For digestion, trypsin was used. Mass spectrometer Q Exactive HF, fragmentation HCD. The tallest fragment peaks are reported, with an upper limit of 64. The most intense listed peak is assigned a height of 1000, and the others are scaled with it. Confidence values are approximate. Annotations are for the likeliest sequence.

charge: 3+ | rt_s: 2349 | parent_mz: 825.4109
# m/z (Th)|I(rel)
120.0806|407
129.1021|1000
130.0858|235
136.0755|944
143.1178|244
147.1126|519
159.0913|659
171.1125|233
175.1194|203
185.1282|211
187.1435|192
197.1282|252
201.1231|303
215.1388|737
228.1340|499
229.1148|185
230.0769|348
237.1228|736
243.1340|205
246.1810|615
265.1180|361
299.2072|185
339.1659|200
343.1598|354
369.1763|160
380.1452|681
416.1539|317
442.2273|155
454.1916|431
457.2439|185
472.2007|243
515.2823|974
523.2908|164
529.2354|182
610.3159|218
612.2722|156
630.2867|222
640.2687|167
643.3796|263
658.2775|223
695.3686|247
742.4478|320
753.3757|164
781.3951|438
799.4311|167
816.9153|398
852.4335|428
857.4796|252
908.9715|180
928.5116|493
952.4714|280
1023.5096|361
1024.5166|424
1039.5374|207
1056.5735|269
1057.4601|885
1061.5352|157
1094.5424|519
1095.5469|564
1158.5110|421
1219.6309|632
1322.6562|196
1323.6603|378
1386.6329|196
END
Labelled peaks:
147.1126 → y1 +K
246.1810 → y2 +V
515.2823 → y5 +PGD
643.3796 → y6 +K
742.4478 → y7 +V
857.4796 → y8 +D
928.5116 → y9 +A
1056.5735 → y10 +Q
1219.6309 → y11 +Y
610.3159 → y11^2
695.3686 → y13^2 +GI
781.3951 → y15^2 +GN(+0.98)
816.9153 → y16^2 +A
852.4335 → y17^2 +A
908.9715 → y18^2 +I
243.1340 → b2 +EI
472.2007 → b4 +ND
658.2775 → b5 +W
129.1021 → y1-H2O
130.0858 → y1-NH3
1039.5374 → y10-NH3
339.1659 → b3-H2O
454.1916 → b4-H2O
640.2687 → b5-H2O
215.1388 → a2
630.2867 → a5
143.1178 → GI-CO internal
171.1125 → GI internal
185.1282 → IA internal
228.1340 → IN internal
230.0769 → ND internal
343.1598 → IND internal
369.1763 → PGDV internal
416.1539 → NDW internal
136.0755 → imm Y
159.0913 → imm W
Ranked matches:
1. EINDWIAAGN(+0.98)GIYQADVKPGDVK [fairly confident]
Molecular formula: C110H168N28O37
Theoretical neutral mass: 2473.2125 Da
Precursor error: -0.7 ppm
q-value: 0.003
Residues whose order the peaks leave open: E1-I2, N3-D4, G9-N10, G11-I12, P19-D21